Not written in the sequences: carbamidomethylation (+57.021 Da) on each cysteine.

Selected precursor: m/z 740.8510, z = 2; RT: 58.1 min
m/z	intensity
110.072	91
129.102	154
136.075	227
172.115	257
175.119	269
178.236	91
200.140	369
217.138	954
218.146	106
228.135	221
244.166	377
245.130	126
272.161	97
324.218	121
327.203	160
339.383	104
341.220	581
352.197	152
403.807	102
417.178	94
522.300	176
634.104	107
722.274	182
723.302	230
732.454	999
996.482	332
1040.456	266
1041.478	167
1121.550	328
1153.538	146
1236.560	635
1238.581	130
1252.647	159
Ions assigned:
ion	m/z
y1+ +R	175.12
y4+ +YIA	522.30
y10+	1121.55
y11+ +D	1236.56
b2+ +MI	245.13
b4+ +DG	417.18
a2+	217.14
Imm-Y	136.08
Best match: MIDGGCDPLYIAR, near certain, 99%
Mods: only the fixed ones
Molecular formula: C63H101N17O20S2
Calculated monoisotopic mass: 1479.6850 Da
Share of listed intensity explained: 33%
Neutral mass: 1479.687 Da

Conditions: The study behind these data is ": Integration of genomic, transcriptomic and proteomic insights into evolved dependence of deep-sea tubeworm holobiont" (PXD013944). The sample: organism: Paraescarpia echinospica with endosymbiont; material: trophosome; setting: deep-sea cold seep. Proteins were cut into peptides with trypsin. Run on LTQ Orbitrap.